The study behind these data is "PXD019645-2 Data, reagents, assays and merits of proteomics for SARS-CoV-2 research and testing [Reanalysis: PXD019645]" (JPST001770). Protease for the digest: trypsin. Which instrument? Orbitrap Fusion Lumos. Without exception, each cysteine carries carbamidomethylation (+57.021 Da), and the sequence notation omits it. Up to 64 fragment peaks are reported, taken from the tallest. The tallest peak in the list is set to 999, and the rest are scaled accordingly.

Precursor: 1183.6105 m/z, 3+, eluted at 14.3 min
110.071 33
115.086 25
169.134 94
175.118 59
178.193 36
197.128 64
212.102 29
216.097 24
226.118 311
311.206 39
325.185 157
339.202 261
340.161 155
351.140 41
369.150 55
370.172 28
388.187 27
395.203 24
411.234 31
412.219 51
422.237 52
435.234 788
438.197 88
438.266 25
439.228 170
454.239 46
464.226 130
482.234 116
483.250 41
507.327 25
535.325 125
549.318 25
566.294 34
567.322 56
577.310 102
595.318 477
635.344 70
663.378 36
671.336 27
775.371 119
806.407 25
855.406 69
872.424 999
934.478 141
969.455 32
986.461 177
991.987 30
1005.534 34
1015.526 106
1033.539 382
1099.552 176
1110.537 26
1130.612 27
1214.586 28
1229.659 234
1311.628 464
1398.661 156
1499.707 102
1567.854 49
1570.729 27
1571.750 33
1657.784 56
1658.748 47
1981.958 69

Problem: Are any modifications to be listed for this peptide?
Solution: No modifications to list.

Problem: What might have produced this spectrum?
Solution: GSHSLLPNQVPVPQLPVQSATSPDLNPPQDPYR
How sure: 99%

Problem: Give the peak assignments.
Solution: 110.071 [immonium H], 169.134 [internal VP-CO], 175.118 [y1], 197.128 [internal VP], 212.102 [internal PN], 216.097 [internal QS], 226.118 [internal PQ], 325.185 [internal LPN], 339.202 [internal PQL], 340.161 [internal PNQ], 351.140 [b4-H2O], 369.150 [b4], 388.187 [y6++], 412.219 [internal PVQS], 422.237 [internal PVPQ], 435.234 [y3], 438.197 [internal PPQD], 438.266 [internal LLPN], 439.228 [internal PNQV], 454.239 [a5], 464.226 [b5-H2O], 482.234 [b5], 535.325 [internal PVPQL], 567.322 [a6], 577.310 [b6-H2O], 595.318 [b6], 663.378 [internal PQLPVQ], 775.371 [y6], 806.407 [b8], 872.424 [y7], 934.478 [b9], 986.461 [y8], 1015.526 [b10-H2O], 1033.539 [b10], 1099.552 [y9], 1214.586 [y10], 1229.659 [b12], 1311.628 [y11], 1398.661 [y12], 1499.707 [y13], 1567.854 [b15], 1657.784 [y15], 1981.958 [y18]

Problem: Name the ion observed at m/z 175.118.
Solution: Ion y1 is the peak at m/z 175.118: the last residue (R), charge 1+.

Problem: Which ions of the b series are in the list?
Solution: b4, b5, b6, b8, b9, b10, b12 and b15.